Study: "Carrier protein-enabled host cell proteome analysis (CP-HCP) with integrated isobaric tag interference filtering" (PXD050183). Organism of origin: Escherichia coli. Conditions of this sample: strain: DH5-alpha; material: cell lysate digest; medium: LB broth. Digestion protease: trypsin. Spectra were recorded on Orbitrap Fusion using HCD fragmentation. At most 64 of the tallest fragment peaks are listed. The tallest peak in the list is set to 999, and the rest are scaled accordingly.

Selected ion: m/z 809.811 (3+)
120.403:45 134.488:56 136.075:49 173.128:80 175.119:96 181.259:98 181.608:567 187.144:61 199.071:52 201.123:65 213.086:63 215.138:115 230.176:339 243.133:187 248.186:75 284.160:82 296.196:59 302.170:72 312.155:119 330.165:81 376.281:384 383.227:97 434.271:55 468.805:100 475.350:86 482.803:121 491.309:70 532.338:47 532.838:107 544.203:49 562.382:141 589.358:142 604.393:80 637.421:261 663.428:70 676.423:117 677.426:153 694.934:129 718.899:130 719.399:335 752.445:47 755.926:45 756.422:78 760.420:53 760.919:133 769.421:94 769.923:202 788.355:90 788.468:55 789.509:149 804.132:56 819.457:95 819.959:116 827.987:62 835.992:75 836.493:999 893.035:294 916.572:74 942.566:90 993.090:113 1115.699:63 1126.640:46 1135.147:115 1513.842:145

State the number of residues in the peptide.
Residues: 19.

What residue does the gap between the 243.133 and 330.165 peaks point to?
Delta = 87.032; match: serine (S) (residue mass 87.032).

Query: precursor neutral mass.
2426.411 Da = 3 × (m/z − 1.00728).

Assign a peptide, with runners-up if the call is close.
LESITVLPADDK(tmt)GPVSVTK(tmt) - secure

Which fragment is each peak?
215.14 (a2), 243.13 (b2), 284.16 (PVS internal), 302.17 (a3), 312.16 (b3-18), 330.17 (b3), 376.28 (y1), 637.42 (y8(2+)), 663.43 (y4), 694.93 (y9(2+)), 752.45 (y10(2+)), 756.42 (b12(2+)), 804.13 (p-17(3+)), 827.99 (y12-17(2+)), 836.49 (y12(2+)), 893.04 (y13(2+)), 916.57 (y7), 942.57 (y14(2+)), 993.09 (y15(2+))

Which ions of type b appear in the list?
b2, b3 and b12.